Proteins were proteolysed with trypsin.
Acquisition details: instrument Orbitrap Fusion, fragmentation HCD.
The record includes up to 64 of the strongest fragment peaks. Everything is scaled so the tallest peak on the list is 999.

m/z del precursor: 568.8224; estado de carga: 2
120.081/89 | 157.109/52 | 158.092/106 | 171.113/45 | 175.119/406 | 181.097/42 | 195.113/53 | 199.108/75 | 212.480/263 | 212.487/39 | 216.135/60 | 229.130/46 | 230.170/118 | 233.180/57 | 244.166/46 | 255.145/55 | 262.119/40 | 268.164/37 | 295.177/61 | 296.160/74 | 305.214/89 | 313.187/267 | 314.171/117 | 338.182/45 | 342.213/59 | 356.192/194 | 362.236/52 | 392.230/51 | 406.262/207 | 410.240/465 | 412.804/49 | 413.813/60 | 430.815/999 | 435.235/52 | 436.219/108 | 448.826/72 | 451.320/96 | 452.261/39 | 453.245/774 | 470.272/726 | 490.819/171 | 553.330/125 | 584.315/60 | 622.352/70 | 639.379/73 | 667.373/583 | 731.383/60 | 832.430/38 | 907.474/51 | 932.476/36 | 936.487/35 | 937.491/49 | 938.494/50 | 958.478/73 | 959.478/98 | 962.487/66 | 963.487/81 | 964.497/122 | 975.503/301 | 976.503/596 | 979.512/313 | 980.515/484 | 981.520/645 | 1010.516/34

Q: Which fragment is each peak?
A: 120.08 [imm F]; 157.11 [y1-H2O]; 158.09 [y1-NH3]; 175.12 [y1]; 296.16 [int(PPT)]; 305.21 [intact tag]; 356.19 [y3-NH3]; 406.26 [b1]; 452.26 [y4-H2O]; 453.25 [y4-NH3]; 470.27 [y4]; 553.33 [b2]; 584.32 [y5]; 639.38 [a3]; 667.37 [b3]; 731.38 [y6]

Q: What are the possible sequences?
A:
* [+304.2071]-TFNPPTR: probable, 90%